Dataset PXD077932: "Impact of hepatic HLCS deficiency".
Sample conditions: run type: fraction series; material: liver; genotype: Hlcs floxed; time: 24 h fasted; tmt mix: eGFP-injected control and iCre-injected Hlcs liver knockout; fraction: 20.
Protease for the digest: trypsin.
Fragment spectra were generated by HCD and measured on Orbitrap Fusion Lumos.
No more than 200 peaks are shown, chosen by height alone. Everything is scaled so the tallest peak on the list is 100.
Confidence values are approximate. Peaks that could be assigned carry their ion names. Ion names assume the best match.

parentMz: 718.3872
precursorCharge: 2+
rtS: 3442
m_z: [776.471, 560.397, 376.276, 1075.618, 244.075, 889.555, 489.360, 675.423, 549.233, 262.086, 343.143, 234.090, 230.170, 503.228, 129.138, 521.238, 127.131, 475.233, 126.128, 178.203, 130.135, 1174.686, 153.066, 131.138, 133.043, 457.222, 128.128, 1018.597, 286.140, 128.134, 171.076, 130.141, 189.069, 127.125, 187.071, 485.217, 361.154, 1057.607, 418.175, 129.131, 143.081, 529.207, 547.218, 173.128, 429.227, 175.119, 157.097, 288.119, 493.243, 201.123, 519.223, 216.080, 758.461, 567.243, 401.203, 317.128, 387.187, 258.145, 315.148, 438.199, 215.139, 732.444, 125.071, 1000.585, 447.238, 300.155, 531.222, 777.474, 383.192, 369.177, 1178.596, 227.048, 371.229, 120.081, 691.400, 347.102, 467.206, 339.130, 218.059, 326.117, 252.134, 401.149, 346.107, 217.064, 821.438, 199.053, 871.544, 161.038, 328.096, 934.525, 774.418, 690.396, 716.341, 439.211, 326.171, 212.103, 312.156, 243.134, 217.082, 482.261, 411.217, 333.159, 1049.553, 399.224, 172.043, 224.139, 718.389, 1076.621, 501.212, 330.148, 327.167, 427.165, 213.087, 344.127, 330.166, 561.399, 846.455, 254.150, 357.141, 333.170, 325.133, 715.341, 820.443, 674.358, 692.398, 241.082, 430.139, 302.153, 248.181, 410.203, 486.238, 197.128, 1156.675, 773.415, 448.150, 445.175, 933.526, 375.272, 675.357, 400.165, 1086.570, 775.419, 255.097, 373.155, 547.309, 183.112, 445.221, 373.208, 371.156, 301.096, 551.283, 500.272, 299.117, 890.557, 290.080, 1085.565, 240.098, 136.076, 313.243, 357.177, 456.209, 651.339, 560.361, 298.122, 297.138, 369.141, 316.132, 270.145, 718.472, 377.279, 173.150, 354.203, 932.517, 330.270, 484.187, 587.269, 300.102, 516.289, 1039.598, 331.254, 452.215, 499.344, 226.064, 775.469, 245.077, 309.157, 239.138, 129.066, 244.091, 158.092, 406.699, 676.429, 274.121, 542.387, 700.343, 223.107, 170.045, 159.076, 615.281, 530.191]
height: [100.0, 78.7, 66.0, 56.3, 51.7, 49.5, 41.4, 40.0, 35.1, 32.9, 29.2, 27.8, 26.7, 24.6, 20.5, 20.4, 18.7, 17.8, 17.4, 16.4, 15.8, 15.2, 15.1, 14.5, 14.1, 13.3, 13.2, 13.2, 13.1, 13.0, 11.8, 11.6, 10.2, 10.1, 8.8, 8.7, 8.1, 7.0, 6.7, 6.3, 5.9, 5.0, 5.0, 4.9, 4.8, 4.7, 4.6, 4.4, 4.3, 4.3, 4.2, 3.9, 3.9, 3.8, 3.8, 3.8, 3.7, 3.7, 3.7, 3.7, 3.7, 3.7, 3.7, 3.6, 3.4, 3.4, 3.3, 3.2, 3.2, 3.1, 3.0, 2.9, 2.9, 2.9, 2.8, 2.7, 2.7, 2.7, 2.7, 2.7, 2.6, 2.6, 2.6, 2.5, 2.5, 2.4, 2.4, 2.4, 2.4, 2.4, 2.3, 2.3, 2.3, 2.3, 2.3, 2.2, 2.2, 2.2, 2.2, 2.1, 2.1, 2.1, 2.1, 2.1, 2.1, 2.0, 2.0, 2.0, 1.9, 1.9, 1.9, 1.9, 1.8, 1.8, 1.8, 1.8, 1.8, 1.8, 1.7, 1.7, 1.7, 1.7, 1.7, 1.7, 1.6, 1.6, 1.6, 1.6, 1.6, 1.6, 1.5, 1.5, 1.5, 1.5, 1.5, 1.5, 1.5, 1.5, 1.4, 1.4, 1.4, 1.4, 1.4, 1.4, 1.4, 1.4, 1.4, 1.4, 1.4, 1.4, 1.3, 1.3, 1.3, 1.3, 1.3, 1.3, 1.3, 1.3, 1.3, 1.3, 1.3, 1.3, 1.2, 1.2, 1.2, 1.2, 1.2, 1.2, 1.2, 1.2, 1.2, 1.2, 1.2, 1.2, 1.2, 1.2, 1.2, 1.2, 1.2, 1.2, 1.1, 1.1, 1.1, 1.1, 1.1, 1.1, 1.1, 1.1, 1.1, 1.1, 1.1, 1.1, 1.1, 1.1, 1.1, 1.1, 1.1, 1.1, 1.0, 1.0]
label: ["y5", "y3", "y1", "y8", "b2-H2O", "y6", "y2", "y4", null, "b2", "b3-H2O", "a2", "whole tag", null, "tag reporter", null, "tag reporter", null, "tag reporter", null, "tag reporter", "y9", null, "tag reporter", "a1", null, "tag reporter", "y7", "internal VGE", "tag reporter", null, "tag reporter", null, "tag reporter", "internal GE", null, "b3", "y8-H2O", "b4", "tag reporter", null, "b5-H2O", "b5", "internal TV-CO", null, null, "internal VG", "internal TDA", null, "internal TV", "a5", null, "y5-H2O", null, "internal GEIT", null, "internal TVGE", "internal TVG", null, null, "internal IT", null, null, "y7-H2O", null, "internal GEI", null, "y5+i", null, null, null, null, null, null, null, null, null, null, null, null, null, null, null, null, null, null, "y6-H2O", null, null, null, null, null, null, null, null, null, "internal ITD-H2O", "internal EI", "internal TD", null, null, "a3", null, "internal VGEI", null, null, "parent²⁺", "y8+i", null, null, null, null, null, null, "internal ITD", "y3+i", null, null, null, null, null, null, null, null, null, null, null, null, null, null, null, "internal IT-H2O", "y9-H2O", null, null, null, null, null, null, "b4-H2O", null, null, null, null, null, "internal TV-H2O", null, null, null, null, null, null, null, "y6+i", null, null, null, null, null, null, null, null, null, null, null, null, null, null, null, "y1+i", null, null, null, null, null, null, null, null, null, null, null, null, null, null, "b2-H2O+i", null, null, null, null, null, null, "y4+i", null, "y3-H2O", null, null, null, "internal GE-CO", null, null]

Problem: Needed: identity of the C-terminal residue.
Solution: That is lysine (K).

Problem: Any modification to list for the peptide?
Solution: Yes. Present: carbamidomethylation on C1 and a TMT 6/10/11-plex tag on K11.

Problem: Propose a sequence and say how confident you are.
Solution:
  C(+57.02)TVGEITDALK(+229.16), 99%

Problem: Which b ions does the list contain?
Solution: b2, b3, b4 and b5.

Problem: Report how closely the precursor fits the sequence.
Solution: Theoretical m/z = 718.3868, thus error = +0.5 ppm.

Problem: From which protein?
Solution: Methylmalonyl-CoA mutase, mitochondrial (Mmut, P16332), residues 558 to 568.

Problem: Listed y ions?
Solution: y1, y2, y3, y4, y5, y6, y7, y8 and y9.